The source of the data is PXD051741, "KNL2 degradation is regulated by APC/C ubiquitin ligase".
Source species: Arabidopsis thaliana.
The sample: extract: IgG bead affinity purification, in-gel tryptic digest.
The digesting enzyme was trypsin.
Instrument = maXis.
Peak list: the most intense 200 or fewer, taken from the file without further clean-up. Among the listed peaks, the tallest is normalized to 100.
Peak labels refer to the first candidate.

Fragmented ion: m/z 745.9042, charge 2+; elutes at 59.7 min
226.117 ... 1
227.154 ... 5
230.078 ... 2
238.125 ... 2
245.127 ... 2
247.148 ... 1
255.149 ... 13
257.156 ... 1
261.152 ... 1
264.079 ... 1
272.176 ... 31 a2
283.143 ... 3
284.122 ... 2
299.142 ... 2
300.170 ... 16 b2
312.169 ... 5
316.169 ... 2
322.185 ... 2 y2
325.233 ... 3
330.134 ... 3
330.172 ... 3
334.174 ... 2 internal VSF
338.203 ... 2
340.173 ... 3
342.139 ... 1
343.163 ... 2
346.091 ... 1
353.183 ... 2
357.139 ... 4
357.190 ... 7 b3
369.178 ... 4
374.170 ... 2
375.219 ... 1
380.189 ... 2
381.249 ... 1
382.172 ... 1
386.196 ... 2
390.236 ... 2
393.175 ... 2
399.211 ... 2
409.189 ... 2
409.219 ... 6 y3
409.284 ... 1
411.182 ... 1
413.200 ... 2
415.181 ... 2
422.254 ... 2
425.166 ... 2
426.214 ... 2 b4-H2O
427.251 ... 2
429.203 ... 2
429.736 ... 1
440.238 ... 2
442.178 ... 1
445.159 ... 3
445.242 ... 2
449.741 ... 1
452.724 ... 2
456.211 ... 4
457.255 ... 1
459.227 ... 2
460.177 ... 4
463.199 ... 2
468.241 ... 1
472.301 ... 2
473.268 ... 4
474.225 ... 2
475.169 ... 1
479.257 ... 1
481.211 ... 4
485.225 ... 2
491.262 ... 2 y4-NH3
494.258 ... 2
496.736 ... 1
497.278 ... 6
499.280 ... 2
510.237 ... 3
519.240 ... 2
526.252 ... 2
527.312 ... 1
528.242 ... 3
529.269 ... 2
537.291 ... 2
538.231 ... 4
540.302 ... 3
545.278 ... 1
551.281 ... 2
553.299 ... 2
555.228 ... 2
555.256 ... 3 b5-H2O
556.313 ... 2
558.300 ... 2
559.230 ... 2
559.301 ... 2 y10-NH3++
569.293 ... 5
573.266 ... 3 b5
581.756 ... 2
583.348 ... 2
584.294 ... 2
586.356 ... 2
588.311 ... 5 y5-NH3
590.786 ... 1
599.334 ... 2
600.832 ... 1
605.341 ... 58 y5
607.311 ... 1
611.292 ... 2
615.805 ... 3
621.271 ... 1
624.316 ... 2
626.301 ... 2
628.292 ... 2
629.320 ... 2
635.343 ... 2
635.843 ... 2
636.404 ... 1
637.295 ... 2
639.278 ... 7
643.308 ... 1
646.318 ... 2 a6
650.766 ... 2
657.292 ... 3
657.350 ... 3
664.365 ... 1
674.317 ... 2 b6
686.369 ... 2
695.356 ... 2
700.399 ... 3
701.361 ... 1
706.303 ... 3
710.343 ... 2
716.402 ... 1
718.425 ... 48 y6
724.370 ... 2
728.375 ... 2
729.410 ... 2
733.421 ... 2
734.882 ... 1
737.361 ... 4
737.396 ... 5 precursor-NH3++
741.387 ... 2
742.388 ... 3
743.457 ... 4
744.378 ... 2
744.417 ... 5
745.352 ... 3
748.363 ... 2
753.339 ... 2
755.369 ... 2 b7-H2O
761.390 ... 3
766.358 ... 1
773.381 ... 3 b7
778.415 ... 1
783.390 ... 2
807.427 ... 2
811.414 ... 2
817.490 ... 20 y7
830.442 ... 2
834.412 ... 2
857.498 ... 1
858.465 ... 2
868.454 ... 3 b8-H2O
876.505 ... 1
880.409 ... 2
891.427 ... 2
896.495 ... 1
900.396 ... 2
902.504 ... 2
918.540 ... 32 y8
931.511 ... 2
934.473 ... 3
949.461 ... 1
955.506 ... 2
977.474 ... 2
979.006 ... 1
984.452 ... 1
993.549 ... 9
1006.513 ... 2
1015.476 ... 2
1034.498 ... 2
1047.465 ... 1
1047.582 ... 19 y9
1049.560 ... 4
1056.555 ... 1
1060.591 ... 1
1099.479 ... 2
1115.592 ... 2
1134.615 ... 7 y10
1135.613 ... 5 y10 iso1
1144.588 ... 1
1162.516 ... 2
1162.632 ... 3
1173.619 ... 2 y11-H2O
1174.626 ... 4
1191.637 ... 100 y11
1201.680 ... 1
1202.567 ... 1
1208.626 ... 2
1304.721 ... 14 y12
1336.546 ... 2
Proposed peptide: WLGSETVLPVSFR - 0.99
PTMs: none
Cleavages seen: 10 of 12
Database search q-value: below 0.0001
Order taken from the database: P9-V10, F12-R13